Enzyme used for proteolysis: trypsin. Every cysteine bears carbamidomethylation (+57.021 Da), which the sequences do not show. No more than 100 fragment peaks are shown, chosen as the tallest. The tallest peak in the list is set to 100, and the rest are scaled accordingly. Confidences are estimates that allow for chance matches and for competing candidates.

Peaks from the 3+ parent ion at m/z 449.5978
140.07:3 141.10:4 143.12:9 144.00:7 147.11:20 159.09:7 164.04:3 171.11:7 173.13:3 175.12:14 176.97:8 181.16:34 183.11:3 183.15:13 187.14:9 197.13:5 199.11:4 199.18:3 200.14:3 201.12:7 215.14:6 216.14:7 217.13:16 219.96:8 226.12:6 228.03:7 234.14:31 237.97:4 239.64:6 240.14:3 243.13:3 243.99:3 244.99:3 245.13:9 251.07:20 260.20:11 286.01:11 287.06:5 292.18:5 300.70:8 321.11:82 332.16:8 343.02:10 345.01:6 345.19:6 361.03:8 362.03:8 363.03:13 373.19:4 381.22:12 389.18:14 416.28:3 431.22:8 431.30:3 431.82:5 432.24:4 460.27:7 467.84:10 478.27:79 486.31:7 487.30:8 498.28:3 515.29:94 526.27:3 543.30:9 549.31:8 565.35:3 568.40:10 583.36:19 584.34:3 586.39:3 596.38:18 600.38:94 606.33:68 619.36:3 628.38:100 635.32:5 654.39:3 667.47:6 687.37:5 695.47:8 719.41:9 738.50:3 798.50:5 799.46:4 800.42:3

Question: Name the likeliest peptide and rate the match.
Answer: SRTIGIIGAPFSK
Match confidence: 99%

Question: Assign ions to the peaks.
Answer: y1 (147.11) | y2-H2O (216.14) | internal GAP (226.12) | y2 (234.14) | y4++ (239.64) | internal PFS (332.16) | b3 (345.19) | y3 (381.22) | y4 (478.27) | a5 (487.30) | b5 (515.29) | y5 (549.31) | a6 (600.38) | y6 (606.33) | b6 (628.38) | y7 (719.41)

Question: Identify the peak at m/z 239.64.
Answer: m/z 239.64 is due to y4++, that is, the last 4 residues (PFSK), charge 2+.

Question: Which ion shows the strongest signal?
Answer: m/z 628.38: b6, the first 6 residues (SRTIGI), charge 1+.

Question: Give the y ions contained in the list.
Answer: y1, y2, y3, y4, y5, y6 and y7.